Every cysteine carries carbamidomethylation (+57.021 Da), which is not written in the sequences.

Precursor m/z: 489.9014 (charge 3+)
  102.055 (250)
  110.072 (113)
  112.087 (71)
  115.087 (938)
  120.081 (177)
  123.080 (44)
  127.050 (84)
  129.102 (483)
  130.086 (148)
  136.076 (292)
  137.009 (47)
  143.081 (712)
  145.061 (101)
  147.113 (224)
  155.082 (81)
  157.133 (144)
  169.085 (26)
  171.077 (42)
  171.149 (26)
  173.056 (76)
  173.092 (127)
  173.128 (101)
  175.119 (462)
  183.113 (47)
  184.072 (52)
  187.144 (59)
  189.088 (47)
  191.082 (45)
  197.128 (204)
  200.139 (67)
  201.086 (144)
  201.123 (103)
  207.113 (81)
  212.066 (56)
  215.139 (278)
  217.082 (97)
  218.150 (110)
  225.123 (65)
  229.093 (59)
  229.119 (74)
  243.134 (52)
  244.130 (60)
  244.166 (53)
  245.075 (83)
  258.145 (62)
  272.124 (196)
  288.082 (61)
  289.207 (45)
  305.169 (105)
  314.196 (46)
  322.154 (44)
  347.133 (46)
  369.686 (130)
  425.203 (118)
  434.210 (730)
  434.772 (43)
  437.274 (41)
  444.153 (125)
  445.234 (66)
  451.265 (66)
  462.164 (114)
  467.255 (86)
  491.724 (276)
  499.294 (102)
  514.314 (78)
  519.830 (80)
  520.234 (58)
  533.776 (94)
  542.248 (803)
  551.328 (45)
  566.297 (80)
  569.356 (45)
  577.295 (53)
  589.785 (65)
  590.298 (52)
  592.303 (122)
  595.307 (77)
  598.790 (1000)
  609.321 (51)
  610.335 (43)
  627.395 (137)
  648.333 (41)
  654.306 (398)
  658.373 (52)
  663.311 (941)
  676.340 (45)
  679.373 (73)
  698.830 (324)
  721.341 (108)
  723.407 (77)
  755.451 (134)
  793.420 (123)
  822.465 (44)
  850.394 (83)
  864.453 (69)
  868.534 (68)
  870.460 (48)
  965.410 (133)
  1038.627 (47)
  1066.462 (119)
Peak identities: y1 = 175.119; y4++ = 305.169; y5++ = 369.686; y6++ = 434.210; y7++ = 491.724; y8++ = 542.248; y9++ = 598.790; y10++ = 663.311; y11++ = 698.830; b2 = 143.081; b3 = 272.124; y2-NH3 = 314.196; y3-NH3 = 445.234; y4-NH3 = 592.303; y5-NH3 = 721.341; y6-NH3 = 850.394; y6-H2O++ = 425.203; y7-NH3 = 965.410; y8-NH3 = 1066.462; y9-H2O++ = 589.785; y10-H2O++ = 654.306; a2 = 115.087; a3 = 244.130; internal-AE-CO = 173.092; internal-LT-CO = 187.144; internal-TD-CO = 189.088; internal-LT-H2O = 197.128; internal-AE = 201.086; internal-LT = 215.139; internal-TD = 217.082; internal-EL-H2O = 225.123; internal-EL = 243.134; internal-DE = 245.075; Imm-E = 102.055; Imm-R-NH3 = 112.087; Imm-F = 120.081
Rank 1: AAELTDEEFMRR
Confidence: firm, 99%
Modified residues: none | Mass error: -0.0 ppm | Backbone bonds with an ion: 9 of 11 | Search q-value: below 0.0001 | Observed mass: 1466.682 Da | Stretches of unproven order: F9-R11

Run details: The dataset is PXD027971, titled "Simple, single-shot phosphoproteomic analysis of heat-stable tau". The study's record names Macaca mulatta and Rattus norvegicus. Sample conditions: material: dorsolateral prefrontal cortex; time: 15.5 years of age; age group: young; extract: heat-stable fraction, total lysate (unenriched). Protease for the digest: trypsin. Acquisition was done on Q Exactive.